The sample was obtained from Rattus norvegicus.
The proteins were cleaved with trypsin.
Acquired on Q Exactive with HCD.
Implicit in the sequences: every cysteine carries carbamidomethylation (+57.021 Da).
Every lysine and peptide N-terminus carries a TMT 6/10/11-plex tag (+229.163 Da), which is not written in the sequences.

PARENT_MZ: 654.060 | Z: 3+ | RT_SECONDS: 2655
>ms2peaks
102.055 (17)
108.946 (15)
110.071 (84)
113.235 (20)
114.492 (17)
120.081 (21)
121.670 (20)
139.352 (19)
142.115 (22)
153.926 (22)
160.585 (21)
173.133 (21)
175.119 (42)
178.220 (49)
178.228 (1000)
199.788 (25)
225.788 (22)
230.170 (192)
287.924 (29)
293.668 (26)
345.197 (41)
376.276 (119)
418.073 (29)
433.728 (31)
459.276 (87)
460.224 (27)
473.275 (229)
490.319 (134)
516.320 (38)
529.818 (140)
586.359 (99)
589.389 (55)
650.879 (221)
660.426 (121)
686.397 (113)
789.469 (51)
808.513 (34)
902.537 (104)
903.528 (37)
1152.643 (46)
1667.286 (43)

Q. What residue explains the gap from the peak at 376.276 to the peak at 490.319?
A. That is a gap of 114.043, so it matches asparagine (N) (residue mass 114.043).

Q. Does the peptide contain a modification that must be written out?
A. No modification to report.

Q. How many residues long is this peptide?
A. Number of residues: 11.

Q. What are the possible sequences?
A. DKNELLEAVNK [firm]

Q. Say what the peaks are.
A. 102.06: Imm-E | 230.17: whole tag | 345.20: b1 | 376.28: y1 | 473.28: b4^2+ | 490.32: y2 | 529.82: b5^2+ | 586.36: b6^2+ | 589.39: y3 | 650.88: b7^2+ | 660.43: y4 | 686.40: b8^2+ | 789.47: y5